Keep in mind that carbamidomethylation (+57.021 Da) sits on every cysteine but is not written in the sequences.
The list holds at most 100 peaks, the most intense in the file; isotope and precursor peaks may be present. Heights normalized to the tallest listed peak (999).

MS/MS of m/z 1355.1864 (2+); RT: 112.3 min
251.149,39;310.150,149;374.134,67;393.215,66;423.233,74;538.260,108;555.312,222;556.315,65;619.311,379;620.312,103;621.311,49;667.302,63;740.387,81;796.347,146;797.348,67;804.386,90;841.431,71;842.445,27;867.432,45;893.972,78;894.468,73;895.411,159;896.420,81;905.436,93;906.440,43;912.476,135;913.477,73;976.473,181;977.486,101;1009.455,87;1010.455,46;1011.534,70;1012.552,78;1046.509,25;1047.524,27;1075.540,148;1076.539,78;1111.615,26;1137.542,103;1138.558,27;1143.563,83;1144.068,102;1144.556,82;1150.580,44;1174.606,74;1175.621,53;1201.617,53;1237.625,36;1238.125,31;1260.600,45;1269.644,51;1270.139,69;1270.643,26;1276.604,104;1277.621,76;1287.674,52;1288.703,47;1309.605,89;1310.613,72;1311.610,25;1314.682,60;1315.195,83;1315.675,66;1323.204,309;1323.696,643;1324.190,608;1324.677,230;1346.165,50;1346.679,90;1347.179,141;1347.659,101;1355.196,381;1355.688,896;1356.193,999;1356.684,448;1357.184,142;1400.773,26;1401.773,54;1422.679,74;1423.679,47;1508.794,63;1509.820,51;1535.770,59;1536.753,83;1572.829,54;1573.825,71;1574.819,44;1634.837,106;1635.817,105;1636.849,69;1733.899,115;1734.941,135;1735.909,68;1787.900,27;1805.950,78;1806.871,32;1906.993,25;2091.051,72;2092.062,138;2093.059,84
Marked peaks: y(3) 393.215 | y(5) 619.311 | y(7) 804.386 | y(8) 905.436 | y(9) 976.473 | y(10) 1075.540 | y(11) 1174.606 | y(12) 1287.674 | y(13) 1400.773 | y(15) 1572.829 | b(3) 310.150 | b(4) 423.233 | b(5) 538.260 | b(6) 667.302 | b(7) 796.347 | b(8) 895.411 | b(9) 1009.455 | b(10) 1137.542 | b(12) 1309.605 | b(13) 1422.679 | b(14) 1535.770 | b(15) 1634.837 | b(16) 1733.899 | b(20) 2091.051 | y(5)-CH4SO 555.312 | y(7)-CH4SO 740.387 | y(9)-CH4SO 912.476 | y(16)-NH3²⁺ 842.445 | b(17)-NH3 1787.900 | b(17)-H2O²⁺ 893.972 | b(22)-NH3²⁺ 1150.580 | p-H2O²⁺ 1346.165 | p-NH3²⁺ 1346.679 | HL internal 251.149 | PEM(ox) internal 374.134 | y(5)-CH4SO M+1 556.315 | y(5) M+1 620.312 | y(5) M+2 621.311 | b(7) M+1 797.348 | b(17)-H2O²⁺ M+1 894.468 | b(8) M+1 896.420 | y(8) M+1 906.440 | y(9)-CH4SO M+1 913.477 | b(9) M+1 1010.455 | y(10) M+1 1076.539 | b(12) M+1 1310.613 | b(12) M+2 1311.610 | p-NH3²⁺ M+1 1347.179 | b(13) M+1 1423.679 | y(15) M+1 1573.825 | y(15) M+2 1574.819 | b(20) M+1 2092.062 | b(20) M+2 2093.059
Ranking:
1) TAHLDEEVNKGDILVVATGQPEM(ox)VK, probability 99%
Mods: oxidation on M23 | Theoretical neutral mass: 2708.3691 Da | Precursor error: -4.0 ppm | Intensity explained: 40% | Cleavages seen: 17 of 24 | Protein match: C-1-tetrahydrofolate synthase, cytoplasmic (MTHFD1, P11586) | Species: Homo sapiens | Order not shown by the fragments: T1-H3, G11-D12, G19-Q20, P21-E22, M23-K25

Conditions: Taxon: Homo sapiens. The sample: run type: fraction series; strain: HEK293; material: cells; dose: 250 µg peptide; fraction: 03. Protease used: trypsin. Fragment ions were generated by HCD.